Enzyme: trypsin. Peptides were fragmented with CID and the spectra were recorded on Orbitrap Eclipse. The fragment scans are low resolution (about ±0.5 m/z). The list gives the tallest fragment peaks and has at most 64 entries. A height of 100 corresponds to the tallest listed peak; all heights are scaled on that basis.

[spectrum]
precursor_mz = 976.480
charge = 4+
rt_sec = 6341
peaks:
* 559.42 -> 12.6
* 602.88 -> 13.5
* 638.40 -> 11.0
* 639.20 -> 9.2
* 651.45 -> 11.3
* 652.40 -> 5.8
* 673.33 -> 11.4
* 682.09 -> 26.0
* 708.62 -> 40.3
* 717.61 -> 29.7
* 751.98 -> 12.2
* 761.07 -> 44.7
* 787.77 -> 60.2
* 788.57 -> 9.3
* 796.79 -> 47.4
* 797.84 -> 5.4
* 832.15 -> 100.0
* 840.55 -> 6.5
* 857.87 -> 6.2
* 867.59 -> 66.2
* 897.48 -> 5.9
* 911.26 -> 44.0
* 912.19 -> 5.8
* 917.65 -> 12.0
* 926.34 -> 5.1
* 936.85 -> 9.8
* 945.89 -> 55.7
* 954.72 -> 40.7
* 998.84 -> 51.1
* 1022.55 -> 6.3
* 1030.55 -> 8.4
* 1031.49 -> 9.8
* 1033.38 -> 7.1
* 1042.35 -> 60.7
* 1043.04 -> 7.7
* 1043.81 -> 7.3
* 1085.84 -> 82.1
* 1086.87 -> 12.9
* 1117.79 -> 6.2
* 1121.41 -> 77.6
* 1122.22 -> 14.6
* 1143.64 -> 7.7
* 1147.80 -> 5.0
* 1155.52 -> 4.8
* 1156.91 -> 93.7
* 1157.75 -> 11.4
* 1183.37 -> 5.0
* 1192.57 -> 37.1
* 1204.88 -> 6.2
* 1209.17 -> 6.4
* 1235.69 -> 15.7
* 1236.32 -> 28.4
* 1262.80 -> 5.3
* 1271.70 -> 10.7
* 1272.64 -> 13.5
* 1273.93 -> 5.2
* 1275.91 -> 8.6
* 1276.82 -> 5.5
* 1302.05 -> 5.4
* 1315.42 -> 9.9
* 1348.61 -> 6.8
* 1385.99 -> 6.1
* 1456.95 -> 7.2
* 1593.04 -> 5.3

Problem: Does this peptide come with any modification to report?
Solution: Yes. To report: a TMTpro tag on the N-terminus, carbamidomethylation on C34 and carbamidomethylation on C37.

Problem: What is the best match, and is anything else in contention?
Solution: (tmtpro)-RSTAPSAAASASASAAASSPAGGGAEALELLEHC(cam)GVC(cam)R
Conf.: 99%

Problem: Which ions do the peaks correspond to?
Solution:
651.45 y5
1030.55 y8
1143.64 y9
1272.64 y10
998.84 y19^2+
1042.35 y20^2+
1121.41 y22^2+
1156.91 y23^2+
1235.69 y25^2+
1117.79 b9
559.42 b9^2+
1204.88 b10
602.88 b10^2+
1275.91 b11
638.40 b11^2+
682.09 b12^2+
717.61 b13^2+
761.07 b14^2+
796.79 b15^2+
832.15 b16^2+
867.59 b17^2+
911.26 b18^2+
954.72 b19^2+
1085.84 y21^2+ or y35^3+
652.40 y5 M+1
1276.82 b11 M+1

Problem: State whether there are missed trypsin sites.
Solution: Yes, 1: after R1.